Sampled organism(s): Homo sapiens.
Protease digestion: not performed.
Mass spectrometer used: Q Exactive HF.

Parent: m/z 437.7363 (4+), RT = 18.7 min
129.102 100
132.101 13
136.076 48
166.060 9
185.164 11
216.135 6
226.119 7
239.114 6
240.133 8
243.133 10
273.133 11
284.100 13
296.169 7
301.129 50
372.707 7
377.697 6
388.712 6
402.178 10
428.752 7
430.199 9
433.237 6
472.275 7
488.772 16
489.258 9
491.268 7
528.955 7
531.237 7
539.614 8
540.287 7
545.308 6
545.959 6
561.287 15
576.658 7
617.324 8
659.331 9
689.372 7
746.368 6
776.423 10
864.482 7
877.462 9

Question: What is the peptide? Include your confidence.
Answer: YHTEKLVTSKGDKEL
Match confidence: almost certain

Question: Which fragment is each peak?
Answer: 132.101 y1 | 136.076 immonium Y | 216.135 internal SK | 239.114 internal HT | 243.133 y2-H2O | 273.133 a2 | 301.129 b2 | 377.697 b6-H2O^2+ | 388.712 y7^2+ | 402.178 b3 | 433.237 precursor-H2O^4+ | 472.275 internal TEKL | 488.772 y9^2+ | 528.955 y14^3+ | 539.614 b14^3+ | 545.308 y10^2+ | 561.287 y5 | 689.372 y6 | 776.423 y7 | 877.462 y8

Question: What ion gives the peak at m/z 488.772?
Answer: m/z 488.772, ion y9^2+, the last 9 residues (VTSKGDKEL), charge 2+.